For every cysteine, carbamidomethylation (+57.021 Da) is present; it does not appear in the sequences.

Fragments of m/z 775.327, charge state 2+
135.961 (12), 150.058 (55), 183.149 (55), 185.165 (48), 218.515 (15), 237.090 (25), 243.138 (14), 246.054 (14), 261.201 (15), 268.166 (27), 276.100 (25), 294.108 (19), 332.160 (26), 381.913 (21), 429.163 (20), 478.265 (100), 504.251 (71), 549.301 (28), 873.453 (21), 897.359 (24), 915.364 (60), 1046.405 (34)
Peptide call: SPEDSQAAEMPIGSM 90%
Mods: none
Matched intensity: 50%
Bonds covered: 6 of 14
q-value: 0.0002
Protein's organism: Homo sapiens
Termini: one end was not made by the enzyme
Order taken from the database: S1-D4, S5-E9, P11-I12
Labelled peaks: 504.251: y5, 915.364: b9, 150.058: y1, 1046.405: b10, 268.166: int(PIG), 276.100: y3-H2O, 237.090: y2, 897.359: b9-H2O, 429.163: b4, 294.108: y3

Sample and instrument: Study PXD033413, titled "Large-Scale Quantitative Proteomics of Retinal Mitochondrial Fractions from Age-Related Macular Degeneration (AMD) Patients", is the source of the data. Sample species: Homo sapiens. Experimental condition: material: retinal pigment epithelium, organelle-enriched fraction; clinical group: early AMD (Minnesota Grading System stage 2). The enzyme used for digestion was trypsin. What were the spectra measured on? Orbitrap Fusion Lumos.